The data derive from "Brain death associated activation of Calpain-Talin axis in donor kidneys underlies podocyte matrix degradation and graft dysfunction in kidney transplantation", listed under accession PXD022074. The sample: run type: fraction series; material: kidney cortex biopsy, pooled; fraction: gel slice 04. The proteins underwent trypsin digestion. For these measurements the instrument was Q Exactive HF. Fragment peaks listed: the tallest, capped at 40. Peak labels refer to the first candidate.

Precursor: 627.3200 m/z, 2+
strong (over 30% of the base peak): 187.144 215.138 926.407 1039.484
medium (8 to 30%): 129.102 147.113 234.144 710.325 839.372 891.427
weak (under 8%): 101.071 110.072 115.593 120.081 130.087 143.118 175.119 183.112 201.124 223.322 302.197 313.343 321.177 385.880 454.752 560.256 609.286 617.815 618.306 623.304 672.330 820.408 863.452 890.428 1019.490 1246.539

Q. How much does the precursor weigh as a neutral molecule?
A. 1252.625 Da, calculated as (m/z − 1.00728) × 2.

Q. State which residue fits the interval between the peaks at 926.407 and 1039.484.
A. The gap amounts to 113.077; the matching residue is leucine or isoleucine (L/I) at residue mass 113.084.

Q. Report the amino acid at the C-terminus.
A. Residue: lysine (K).

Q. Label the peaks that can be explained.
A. y(1) +K at 147.113 | y(2) +S at 234.144 | y(3) +S at 321.177 | y(6) +SSQ at 623.304 | y(7) +S at 710.325 | y(8) +E at 839.372 | y(9) +S at 926.407 | y(10) +L at 1039.484 | b(2) +TL at 215.138 | y(1)-18 at 129.102 | y(1)-17 at 130.087 | a(2) at 187.144 | precursor-18^2 at 618.306 | int(LS-18) at 183.112 | int(LS) at 201.124 | immonium Q at 101.071

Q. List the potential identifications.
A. TLLSESSSQSSK [90%]

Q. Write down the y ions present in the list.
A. y1, y2, y3, y6, y7, y8, y9 and y10.

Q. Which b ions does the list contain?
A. b2.

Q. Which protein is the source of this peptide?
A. Ubiquitin carboxyl-terminal hydrolase 24 (USP24, Q9UPU5), residues 1129 to 1140.